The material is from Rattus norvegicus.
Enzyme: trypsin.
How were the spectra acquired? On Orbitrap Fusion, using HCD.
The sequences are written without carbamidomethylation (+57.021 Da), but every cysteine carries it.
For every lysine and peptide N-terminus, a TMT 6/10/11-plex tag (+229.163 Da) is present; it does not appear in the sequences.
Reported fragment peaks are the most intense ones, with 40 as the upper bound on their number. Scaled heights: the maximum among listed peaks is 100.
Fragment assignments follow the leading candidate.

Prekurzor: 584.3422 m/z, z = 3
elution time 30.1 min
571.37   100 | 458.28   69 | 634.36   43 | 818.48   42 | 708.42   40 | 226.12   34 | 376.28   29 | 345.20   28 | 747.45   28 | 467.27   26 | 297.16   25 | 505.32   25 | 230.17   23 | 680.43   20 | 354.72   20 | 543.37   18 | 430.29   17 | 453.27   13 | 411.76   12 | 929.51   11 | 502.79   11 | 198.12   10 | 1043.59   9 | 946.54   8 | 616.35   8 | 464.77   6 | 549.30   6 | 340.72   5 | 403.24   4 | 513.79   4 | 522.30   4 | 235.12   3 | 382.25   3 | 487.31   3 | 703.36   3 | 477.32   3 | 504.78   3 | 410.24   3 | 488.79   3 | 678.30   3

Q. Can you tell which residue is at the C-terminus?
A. Lysine [K].

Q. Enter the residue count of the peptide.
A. It has 11 residues.

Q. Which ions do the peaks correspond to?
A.
571.37 → b3
458.28 → b2
634.36 → y3
818.48 → y5
708.42 → b4
226.12 → PQ internal
376.28 → y1
345.20 → b1
747.45 → y4
467.27 → b6^2+
297.16 → PQA internal
505.32 → y2
230.17 → cleaved tag
680.43 → a4
354.72 → b4^2+
543.37 → a3
430.29 → a2
929.51 → y6-NH3
502.79 → b7^2+
198.12 → PQ-CO internal
1043.59 → y7
946.54 → y6
616.35 → y3-H2O
464.77 → y6-H2O^2+
403.24 → b5^2+
513.79 → y7-NH3^2+
522.30 → y7^2+
235.12 → HP internal
487.31 → y2-H2O
410.24 → PQAI internal

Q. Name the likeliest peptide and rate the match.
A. DLIHPQAIEEK (firm, 99%)

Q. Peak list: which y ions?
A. y1, y2, y3, y4, y5, y6 and y7.

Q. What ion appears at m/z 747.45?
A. You are looking at y4 at m/z 747.45, which corresponds to the last 4 residues (IEEK), charge 1+.

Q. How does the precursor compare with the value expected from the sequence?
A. That is an error of +1.0 ppm, since the calculated m/z is 584.3416.

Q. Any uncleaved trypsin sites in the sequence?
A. None present.